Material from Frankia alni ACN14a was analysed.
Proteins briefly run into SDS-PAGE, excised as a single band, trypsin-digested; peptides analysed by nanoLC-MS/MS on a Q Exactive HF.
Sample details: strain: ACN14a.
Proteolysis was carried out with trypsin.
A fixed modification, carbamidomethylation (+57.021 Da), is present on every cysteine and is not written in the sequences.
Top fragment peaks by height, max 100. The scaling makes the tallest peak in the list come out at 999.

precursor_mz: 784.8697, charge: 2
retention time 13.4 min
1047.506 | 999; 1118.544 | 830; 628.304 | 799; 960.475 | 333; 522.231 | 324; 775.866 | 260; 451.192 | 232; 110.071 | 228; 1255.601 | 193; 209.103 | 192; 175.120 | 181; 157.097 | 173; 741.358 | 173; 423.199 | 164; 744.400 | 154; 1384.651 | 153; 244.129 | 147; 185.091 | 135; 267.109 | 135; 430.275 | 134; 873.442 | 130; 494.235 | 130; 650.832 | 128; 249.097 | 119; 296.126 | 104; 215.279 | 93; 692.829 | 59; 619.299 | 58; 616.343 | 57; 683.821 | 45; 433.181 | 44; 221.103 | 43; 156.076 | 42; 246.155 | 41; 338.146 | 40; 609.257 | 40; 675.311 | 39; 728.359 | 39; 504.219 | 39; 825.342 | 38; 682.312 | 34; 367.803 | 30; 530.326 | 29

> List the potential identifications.
SPEHASSEQGEALAR, confident, 99%

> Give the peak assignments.
110.071 is imm. H, 157.097 is a2, 175.120 is y1, 185.091 is b2, 209.103 is int HA, 246.155 is y2, 249.097 is int EH-H2O, 267.109 is int EH, 296.126 is b3-H2O, 338.146 is int EHA, 423.199 is a4, 430.275 is y4, 433.181 is b4-H2O, 451.192 is b4, 494.235 is a5, 504.219 is b5-H2O, 522.231 is b5, 609.257 is b6, 616.343 is y6, 619.299 is y12-H2O^2, 628.304 is y12^2, 683.821 is y13-H2O^2, 692.829 is y13^2, 741.358 is y14^2, 744.400 is y7, 775.866 is precursor-H2O^2, 825.342 is b8, 873.442 is y8, 960.475 is y9, 1047.506 is y10, 1118.544 is y11, 1255.601 is y12, 1384.651 is y13

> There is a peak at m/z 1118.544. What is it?
The ion at m/z 1118.544 is y11, corresponding to the last 11 residues (ASSEQGEALAR), charge 1+.